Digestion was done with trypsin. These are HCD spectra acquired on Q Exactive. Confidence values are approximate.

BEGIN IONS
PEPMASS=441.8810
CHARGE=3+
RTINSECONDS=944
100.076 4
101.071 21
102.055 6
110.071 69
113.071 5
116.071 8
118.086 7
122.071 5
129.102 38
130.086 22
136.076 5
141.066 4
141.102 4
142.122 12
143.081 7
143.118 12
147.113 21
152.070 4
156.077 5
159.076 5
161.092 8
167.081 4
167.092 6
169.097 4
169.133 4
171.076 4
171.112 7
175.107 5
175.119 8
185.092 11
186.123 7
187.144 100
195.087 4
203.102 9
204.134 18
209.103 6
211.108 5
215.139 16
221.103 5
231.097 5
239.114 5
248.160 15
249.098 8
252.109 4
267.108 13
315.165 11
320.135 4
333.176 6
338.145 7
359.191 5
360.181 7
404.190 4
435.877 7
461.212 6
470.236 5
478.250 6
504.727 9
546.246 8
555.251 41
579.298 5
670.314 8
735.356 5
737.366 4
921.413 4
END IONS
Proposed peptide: TLTSGGHAEHEGK [0.99]
PTMs: none | Monoisotopic mass: 1322.6215 Da
Ions assigned:
y1	147.113
y2	204.134
y3	333.176
y3²⁺	167.092
y4	470.236
y6	670.314
y7²⁺	404.190
y9	921.413
y9²⁺	461.212
y10²⁺	504.727
y11²⁺	555.251
b2	215.139
y1-H2O	129.102
y1-NH3	130.086
y2-H2O	186.123
y3-H2O	315.165
y11-H2O²⁺	546.246
a2	187.144
p-H2O³⁺	435.877
internal GH	195.087
internal HA	209.103
internal EH-CO	239.114
internal EH-H2O	249.098
internal GGH	252.109
internal EH	267.108
internal HAE-H2O	320.135
internal HAE	338.145
internal LTSG	359.191
Imm-E	102.055
Imm-H	110.071